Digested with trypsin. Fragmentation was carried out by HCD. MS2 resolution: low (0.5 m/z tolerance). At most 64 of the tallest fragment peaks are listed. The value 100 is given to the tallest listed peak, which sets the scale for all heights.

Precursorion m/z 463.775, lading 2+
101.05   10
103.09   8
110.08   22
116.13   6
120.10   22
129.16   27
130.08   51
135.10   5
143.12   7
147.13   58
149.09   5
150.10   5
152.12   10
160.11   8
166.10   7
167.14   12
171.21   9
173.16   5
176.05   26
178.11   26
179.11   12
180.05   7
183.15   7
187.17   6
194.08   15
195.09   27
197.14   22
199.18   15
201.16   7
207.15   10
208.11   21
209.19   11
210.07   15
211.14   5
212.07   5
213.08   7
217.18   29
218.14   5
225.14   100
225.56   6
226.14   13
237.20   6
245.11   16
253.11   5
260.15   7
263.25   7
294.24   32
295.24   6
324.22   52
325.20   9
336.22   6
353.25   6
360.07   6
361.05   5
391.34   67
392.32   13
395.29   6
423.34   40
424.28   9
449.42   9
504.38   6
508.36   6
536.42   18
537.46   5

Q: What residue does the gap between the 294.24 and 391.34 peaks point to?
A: The gap is 97.10, which matches proline (P), residue mass 97.05.

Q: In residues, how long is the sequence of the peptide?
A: Residue count: 8.

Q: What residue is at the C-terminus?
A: Lysine (K).

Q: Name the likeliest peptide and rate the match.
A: SHVVIPFK
Match confidence: very strong

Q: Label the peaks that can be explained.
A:
ion	m/z
imm(H)	110.08
imm(F)	120.10
y(1)-H2O	129.16
y(1)	147.13
a(2)	197.14
b(2)-H2O	207.15
b(2)	225.14
y(2)	294.24
b(3)	324.22
y(3)	391.34
y(3) M+1	392.32
a(4)	395.29
b(4)	423.34
b(4) M+1	424.28
y(4)	504.38
a(5)	508.36
b(5)	536.42
b(5) M+1	537.46

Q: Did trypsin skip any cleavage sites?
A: The peptide contains none.